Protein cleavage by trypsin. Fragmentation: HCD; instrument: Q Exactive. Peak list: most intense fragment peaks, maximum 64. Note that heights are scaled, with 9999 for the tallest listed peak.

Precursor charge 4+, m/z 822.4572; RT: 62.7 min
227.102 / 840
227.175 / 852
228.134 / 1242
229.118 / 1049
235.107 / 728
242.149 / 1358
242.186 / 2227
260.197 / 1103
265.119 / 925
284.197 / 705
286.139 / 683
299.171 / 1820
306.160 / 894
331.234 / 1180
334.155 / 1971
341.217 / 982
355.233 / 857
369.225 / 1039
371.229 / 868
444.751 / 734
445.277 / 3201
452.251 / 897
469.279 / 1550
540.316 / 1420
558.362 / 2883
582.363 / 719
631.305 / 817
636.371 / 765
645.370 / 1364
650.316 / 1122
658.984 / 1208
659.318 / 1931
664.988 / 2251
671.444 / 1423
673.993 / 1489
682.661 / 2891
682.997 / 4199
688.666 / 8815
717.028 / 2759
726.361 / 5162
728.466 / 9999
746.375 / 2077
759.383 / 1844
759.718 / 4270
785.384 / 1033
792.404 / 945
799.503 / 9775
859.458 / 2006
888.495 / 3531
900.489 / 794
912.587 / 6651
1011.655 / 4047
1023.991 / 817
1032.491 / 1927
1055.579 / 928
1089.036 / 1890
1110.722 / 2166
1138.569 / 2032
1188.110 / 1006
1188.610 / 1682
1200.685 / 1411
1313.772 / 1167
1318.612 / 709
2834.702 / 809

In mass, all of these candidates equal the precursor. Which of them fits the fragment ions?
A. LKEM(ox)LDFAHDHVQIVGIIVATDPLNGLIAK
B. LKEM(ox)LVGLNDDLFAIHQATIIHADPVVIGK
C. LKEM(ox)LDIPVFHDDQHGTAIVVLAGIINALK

Best fit: C
b and y ions with a match: 5 for A, 2 for B and 26 for C.

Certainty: 99%
What each peak is: 227.175 (internal-II) | 228.134 (internal-IN) | 229.118 (internal-LD) | 242.149 (internal-LAG) | 242.186 (b2) | 260.197 (y2) | 284.197 (internal-AIV) | 299.171 (internal-INA) | 331.234 (y3) | 341.217 (internal-IIN) | 355.233 (internal-LAGI) | 371.229 (b3) | 445.277 (y4) | 558.362 (y5) | 631.305 (b16+++) | 664.988 (b17+++) | 671.444 (y6) | 688.666 (b18+++) | 726.361 (b19+++) | 728.466 (y7) | 746.375 (b6) | 759.383 (b20+++) | 759.718 (b20+++ iso1) | 785.384 (b13++) | 792.404 (b21+++) | 799.503 (y8) | 859.458 (b7) | 912.587 (y9) | 1011.655 (y10) | 1023.991 (b18-NH3++) | 1032.491 (b18++) | 1055.579 (b9) | 1089.036 (b19++) | 1110.722 (y11) | 1138.569 (b20++) | 1188.110 (b21++) | 1188.610 (b21++ iso1)